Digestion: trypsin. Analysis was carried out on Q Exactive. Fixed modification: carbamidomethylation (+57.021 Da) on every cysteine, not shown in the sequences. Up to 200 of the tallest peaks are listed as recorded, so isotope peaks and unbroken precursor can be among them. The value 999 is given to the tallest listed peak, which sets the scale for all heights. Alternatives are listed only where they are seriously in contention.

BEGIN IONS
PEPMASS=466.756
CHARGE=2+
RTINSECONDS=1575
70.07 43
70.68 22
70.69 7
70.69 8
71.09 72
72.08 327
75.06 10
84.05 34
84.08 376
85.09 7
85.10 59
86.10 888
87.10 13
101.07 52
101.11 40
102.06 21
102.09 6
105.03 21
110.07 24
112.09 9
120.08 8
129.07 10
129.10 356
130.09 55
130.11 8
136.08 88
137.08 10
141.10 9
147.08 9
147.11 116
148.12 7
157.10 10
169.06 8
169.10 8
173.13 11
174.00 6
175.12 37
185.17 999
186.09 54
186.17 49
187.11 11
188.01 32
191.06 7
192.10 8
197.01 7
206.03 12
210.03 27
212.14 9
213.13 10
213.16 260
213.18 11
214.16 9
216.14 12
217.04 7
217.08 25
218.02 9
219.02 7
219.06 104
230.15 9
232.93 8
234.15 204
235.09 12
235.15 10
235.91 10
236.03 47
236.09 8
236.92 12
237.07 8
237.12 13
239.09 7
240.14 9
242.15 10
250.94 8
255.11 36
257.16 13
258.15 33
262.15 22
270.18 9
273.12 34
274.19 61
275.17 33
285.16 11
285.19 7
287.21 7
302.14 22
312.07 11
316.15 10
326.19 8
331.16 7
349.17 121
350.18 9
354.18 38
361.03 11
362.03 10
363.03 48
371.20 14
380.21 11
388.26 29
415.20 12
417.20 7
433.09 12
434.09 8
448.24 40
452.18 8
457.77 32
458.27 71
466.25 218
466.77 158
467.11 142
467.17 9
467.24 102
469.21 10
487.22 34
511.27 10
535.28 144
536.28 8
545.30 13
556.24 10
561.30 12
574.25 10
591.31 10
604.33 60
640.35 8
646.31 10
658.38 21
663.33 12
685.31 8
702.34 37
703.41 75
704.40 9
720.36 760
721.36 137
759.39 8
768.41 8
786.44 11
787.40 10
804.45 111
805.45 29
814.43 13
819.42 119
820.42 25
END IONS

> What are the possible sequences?
LVGQSVDSK
P(correct): 0.99
Also possible: none found

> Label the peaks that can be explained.
147.11 = y1; 234.15 = y2; 349.17 = y3; 448.24 = y4; 535.28 = y5; 663.33 = y6; 720.36 = y7; 819.42 = y8; 213.16 = b2; 270.18 = b3; 129.10 = y1-H2O; 130.09 = y1-NH3; 216.14 = y2-H2O; 331.16 = y3-H2O; 646.31 = y6-NH3; 702.34 = y7-H2O; 185.17 = a2; 157.10 = internal VG; 169.10 = internal SV-H2O; 186.09 = internal GQ; 187.11 = internal SV; 255.11 = internal GQS-H2O; 273.12 = internal GQS; 285.16 = internal VGQ; 302.14 = internal SVD; 72.08 = imm. V; 84.05 = imm. Q-NH3; 84.08 = imm. K-NH3; 86.10 = imm. L/I; 101.07 = imm. Q; 101.11 = imm. K; 85.09 = imm. K-NH3 isotope; 87.10 = imm. L/I isotope; 130.11 = y1-H2O isotope; 148.12 = y1 isotope; 186.17 = a2 isotope; 214.16 = b2 isotope; 235.15 = y2 isotope; 536.28 = y5 isotope; 721.36 = y7 isotope; 820.42 = y8 isotope

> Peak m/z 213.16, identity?
For m/z 213.16, the assignment is b2: the first 2 residues (LV), charge 1+.

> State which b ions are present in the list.
b2 and b3.

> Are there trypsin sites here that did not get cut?
No missed sites.

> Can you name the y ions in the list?
y1, y2, y3, y4, y5, y6, y7 and y8.